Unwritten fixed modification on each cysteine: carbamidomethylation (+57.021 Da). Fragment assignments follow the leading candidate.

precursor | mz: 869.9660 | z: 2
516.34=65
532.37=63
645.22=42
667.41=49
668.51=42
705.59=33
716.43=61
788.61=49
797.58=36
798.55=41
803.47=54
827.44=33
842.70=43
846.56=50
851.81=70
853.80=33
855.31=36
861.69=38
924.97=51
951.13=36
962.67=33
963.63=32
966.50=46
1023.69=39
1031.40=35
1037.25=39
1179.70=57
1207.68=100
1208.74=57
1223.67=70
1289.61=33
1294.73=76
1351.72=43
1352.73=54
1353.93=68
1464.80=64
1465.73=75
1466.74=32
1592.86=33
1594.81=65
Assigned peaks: 532.37 y5 | 1023.69 y9 | 1223.67 y11 +SL | 1352.73 y12 +E | 516.34 b4 | 716.43 b6 +SL | 803.47 b7 +S | 966.50 b8 +Y | 1207.68 b10 +QL | 1294.73 b11 +S | 1351.72 b12 +G | 1464.80 b13 +L | 1592.86 b14 +Q | 1208.74 b10 13C
Proposed peptide: MRVESLSYQLSGLQK, probability 99%
Elemental formula: C75H127N21O24S
Share of listed intensity explained: 42%
Backbone bonds with an ion: 10 of 14
Protein match: Lamin B2 (Lmnb2, D3ZLC1)
Species: Rattus norvegicus
Neutral mass: 1737.917 Da
Order taken from the database: M1-V3, S5-L6, Q9-L10

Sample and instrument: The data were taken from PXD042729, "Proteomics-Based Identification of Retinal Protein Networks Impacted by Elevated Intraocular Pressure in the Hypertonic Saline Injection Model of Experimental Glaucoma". Biological source: Rattus norvegicus. Recorded for this sample: strain: Brown Norway; material: retina. The digest was prepared with trypsin. Instrument: LTQ Orbitrap Velos. Fragment m/z values are accurate only to about 0.5.